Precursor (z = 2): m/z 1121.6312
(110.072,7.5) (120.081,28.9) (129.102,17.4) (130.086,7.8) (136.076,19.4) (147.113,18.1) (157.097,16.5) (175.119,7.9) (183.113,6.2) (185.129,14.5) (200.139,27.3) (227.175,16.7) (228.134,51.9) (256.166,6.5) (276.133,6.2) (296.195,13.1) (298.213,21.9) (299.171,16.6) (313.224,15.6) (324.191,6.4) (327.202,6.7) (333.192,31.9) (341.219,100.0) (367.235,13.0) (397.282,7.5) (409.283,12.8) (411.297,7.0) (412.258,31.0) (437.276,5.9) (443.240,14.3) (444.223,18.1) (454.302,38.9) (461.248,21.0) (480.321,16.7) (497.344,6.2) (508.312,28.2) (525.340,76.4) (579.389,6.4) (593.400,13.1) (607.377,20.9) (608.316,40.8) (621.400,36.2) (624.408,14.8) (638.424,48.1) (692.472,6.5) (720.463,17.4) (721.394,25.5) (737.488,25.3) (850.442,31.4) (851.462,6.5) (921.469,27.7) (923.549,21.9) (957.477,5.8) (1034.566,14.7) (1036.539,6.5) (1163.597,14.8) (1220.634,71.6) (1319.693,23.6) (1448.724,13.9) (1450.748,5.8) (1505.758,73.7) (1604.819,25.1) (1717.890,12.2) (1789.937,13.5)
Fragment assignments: 120.081 -> Imm-F; 129.102 -> y1-H2O; 130.086 -> y1-NH3; 147.113 -> y1; 157.097 -> int VG; 185.129 -> int LA; 200.139 -> a2; 227.175 -> int LL; 228.134 -> b2; 276.133 -> int FQ; 298.213 -> int LLA; 313.224 -> a3; 324.191 -> b3-NH3; 333.192 -> y2; 341.219 -> b3; 397.282 -> int LALV; 411.297 -> int LLLA; 437.276 -> b4-NH3; 443.240 -> y3-H2O; 444.223 -> y3-NH3; 454.302 -> b4; 461.248 -> y3; 497.344 -> a5; 508.312 -> b5-NH3; 525.340 -> b5; 608.316 -> y4; 621.400 -> b6-NH3; 638.424 -> b6; 720.463 -> b7-NH3; 721.394 -> y5; 737.488 -> b7; 850.442 -> y6; 921.469 -> y7; 923.549 -> b9; 1034.566 -> y8; 1163.597 -> y9; 1220.634 -> y10; 1319.693 -> y11; 1448.724 -> y12; 1505.758 -> y13; 1604.819 -> y14; 1717.890 -> y15
Top candidate: NLLLALVGEVGELAELFQWK 99%
Mods: none
Elemental formula: C106H168N24O29
Calculated monoisotopic mass: 2241.2409 Da
Precursor error: +3.1 ppm
Matched intensity: 81%
Backbone bonds with an ion: 18 of 19
Protein match: dCTP pyrophosphatase 1 (DCTPP1, Q9H773)
Position in protein: 55-74
Species: Homo sapiens

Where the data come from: The sample material stems from Homo sapiens. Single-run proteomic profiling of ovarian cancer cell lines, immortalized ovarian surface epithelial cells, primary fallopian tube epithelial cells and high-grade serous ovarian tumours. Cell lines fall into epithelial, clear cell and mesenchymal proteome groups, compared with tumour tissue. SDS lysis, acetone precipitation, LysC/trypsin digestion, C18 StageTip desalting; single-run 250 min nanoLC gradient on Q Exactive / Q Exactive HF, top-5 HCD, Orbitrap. Sample details: material: cell line; strain: SNU119. Proteins were proteolysed with trypsin. Fragment ions were generated by HCD.